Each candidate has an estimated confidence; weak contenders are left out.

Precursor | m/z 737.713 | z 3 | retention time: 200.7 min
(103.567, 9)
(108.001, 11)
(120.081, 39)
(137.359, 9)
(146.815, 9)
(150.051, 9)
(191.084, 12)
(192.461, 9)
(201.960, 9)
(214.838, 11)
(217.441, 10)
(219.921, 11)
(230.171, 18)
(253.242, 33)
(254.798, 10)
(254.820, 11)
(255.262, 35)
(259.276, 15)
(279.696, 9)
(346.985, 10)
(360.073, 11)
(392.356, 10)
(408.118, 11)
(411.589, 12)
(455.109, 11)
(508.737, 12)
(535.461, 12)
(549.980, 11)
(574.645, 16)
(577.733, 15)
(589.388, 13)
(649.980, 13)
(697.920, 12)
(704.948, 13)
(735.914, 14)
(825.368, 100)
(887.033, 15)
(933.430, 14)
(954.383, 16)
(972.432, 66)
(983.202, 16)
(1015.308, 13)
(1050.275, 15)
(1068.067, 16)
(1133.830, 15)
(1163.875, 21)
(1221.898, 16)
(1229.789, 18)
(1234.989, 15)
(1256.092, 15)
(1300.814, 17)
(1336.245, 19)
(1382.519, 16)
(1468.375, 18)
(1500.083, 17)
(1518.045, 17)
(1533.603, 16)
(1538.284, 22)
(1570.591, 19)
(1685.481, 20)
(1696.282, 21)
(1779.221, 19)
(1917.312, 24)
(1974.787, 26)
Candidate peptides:
1. (tmt)-MGYEDFMTTAVFNK(tmt)V, probability 60%
Peak assignments:
(103.567, 9) "?"
(108.001, 11) "?"
(120.081, 39) "immonium F"
(137.359, 9) "?"
(146.815, 9) "?"
(150.051, 9) "?"
(191.084, 12) "?"
(192.461, 9) "?"
(201.960, 9) "?"
(214.838, 11) "?"
(217.441, 10) "?"
(219.921, 11) "?"
(230.171, 18) "tag ion"
(253.242, 33) "?"
(254.798, 10) "?"
(254.820, 11) "?"
(255.262, 35) "?"
(259.276, 15) "?"
(279.696, 9) "?"
(346.985, 10) "?"
(360.073, 11) "?"
(392.356, 10) "?"
(408.118, 11) "?"
(411.589, 12) "?"
(455.109, 11) "?"
(508.737, 12) "?"
(535.461, 12) "?"
(549.980, 11) "?"
(574.645, 16) "?"
(577.733, 15) "?"
(589.388, 13) "y3+"
(649.980, 13) "?"
(697.920, 12) "?"
(704.948, 13) "?"
(735.914, 14) "?"
(825.368, 100) "b5+"
(887.033, 15) "?"
(933.430, 14) "?"
(954.383, 16) "?"
(972.432, 66) "b6+"
(983.202, 16) "?"
(1015.308, 13) "?"
(1050.275, 15) "?"
(1068.067, 16) "?"
(1133.830, 15) "?"
(1163.875, 21) "?"
(1221.898, 16) "?"
(1229.789, 18) "?"
(1234.989, 15) "?"
(1256.092, 15) "?"
(1300.814, 17) "?"
(1336.245, 19) "?"
(1382.519, 16) "?"
(1468.375, 18) "?"
(1500.083, 17) "?"
(1518.045, 17) "?"
(1533.603, 16) "?"
(1538.284, 22) "?"
(1570.591, 19) "?"
(1685.481, 20) "?"
(1696.282, 21) "?"
(1779.221, 19) "?"
(1917.312, 24) "?"
(1974.787, 26) "?"

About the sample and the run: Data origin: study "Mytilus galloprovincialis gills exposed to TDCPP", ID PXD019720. Species sampled: Mytilus galloprovincialis. Conditions of this sample: run type: fraction series; material: gills; mixed conditions: control, solvent control (acetone) and TDCPP 10 µg/L at 7 and 28 days; extract: high pH reversed-phase peptide fraction; fraction: fraction 7. Protease for the digest: trypsin. Acquisition was done on LTQ Orbitrap Elite.